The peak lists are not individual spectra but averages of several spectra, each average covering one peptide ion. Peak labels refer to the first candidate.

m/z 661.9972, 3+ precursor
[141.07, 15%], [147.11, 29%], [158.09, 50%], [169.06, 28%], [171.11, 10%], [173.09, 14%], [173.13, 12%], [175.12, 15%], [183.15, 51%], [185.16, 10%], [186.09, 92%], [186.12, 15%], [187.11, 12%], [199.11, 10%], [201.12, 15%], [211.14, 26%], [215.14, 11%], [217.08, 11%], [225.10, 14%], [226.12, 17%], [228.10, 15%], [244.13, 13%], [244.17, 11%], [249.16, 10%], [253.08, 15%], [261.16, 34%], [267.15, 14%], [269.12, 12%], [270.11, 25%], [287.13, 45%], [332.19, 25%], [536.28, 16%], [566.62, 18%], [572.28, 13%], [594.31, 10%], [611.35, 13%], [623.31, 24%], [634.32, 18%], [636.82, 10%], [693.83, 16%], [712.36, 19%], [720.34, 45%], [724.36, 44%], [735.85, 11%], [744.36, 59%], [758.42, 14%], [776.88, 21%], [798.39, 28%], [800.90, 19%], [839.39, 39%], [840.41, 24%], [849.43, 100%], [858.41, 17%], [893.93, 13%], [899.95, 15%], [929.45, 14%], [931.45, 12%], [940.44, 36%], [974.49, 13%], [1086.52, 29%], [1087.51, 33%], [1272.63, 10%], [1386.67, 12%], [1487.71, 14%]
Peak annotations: 147.11 y1; 261.16 y2; 332.19 y3; 536.28 y5; 623.31 y6; 724.36 y7; 1086.52 y10; 1272.63 y11; 636.82 y11 2+; 1386.67 y12; 693.83 y12 2+; 1487.71 y13; 744.36 y13 2+; 800.90 y14 2+; 849.43 y15 2+; 566.62 y15 3+; 899.95 y16 2+; 186.09 b2; 287.13 b3; 712.36 b7; 244.13 y2-NH3; 735.85 y13-NH3 2+; 169.06 b2-NH3; 269.12 b3-H2O; 270.11 b3-NH3; 158.09 a2; 171.11 internal TP-CO; 173.09 internal AT; 183.15 internal PI-CO; 199.11 internal TP; 211.14 internal PI; 215.14 internal IT; 1087.51 y10 isotope
Call: NATPITNK(cm)FTNTSGFANK - 99%
Intensity explained: 64%; Bonds covered: 13 of 17; Residues whose order the peaks leave open: N1-A2, F9-N11, G14-F15

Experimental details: Organism of origin: Escherichia coli. Fragmented using HCD.